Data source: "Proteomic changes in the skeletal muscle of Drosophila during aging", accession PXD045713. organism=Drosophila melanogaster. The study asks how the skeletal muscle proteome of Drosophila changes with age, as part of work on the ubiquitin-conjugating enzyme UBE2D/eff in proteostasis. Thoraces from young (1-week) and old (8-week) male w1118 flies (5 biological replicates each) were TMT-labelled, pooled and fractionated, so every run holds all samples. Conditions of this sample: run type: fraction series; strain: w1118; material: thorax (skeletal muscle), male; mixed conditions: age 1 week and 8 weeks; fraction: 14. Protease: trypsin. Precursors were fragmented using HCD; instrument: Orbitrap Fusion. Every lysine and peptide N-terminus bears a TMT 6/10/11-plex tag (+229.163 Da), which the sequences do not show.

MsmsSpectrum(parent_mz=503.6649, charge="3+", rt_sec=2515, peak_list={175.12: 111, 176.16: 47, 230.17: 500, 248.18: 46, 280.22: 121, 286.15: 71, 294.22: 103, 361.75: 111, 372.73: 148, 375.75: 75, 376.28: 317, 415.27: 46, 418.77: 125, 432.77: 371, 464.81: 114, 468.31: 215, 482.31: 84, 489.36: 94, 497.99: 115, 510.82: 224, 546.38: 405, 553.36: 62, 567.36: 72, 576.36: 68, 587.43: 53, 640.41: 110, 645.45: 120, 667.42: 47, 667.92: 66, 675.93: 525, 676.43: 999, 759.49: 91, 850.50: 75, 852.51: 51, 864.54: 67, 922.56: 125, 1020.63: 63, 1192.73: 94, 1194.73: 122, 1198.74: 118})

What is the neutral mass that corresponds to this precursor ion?
A neutral mass of 1507.973 Da follows from (m/z − 1.00728) × 3.

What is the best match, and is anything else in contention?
{"KYNVGIK": 0.99}

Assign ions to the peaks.
230.17 -> tag ion | 294.22 -> b1++ | 375.75 -> b2++ | 376.28 -> y1 | 432.77 -> b3++ | 482.31 -> b4++ | 489.36 -> y2 | 497.99 -> p-NH3+++ | 510.82 -> b5++ | 546.38 -> y3 | 567.36 -> b6++ | 587.43 -> b1 | 645.45 -> y4 | 759.49 -> y5 | 864.54 -> b3 | 922.56 -> y6 | 1020.63 -> b5

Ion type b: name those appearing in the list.
b1, b2, b3, b4, b5 and b6.

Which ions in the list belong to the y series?
y1, y2, y3, y4, y5 and y6.